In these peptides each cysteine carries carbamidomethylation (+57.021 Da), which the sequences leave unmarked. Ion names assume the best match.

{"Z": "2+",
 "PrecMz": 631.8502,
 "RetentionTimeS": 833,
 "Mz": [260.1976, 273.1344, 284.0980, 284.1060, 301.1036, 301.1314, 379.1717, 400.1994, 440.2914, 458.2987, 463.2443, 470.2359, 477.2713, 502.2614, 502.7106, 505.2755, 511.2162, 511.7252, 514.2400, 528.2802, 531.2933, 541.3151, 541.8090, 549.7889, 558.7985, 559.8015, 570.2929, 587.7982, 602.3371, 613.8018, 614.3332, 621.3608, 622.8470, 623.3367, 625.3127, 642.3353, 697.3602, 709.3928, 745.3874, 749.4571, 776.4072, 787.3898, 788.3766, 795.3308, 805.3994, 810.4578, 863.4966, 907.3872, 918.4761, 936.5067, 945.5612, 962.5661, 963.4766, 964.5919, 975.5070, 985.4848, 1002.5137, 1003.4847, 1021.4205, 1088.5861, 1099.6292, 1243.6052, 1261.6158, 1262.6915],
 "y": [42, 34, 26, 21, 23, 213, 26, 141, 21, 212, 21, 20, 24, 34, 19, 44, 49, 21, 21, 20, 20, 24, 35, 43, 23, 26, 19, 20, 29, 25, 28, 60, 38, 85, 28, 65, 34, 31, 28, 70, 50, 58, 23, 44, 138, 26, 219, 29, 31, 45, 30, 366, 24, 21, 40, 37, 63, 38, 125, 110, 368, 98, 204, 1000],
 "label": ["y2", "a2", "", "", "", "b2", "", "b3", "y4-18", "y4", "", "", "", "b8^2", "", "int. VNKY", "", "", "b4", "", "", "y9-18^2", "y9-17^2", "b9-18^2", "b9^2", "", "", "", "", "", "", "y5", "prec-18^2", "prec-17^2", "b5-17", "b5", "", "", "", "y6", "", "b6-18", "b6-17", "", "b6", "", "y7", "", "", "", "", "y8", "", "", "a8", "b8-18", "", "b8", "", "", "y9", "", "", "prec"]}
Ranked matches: {"YHVNKYPTLK": "99%"}
Modified residues: none | Chemical formula: C60H91N15O15 | Error: +3.1 ppm | Explained intensity: 71% | Bonds covered: 8 of 9 | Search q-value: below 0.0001 | Precursor neutral mass: 1261.686 Da

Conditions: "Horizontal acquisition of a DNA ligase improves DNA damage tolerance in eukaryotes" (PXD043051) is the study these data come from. Taxon: Adineta vaga. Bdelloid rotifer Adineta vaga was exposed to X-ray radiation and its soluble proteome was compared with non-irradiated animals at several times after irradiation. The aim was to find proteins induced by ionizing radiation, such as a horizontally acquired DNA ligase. Experimental condition: material: whole animal soluble protein extract. Proteolysis: trypsin. Data were collected on timsTOF Pro.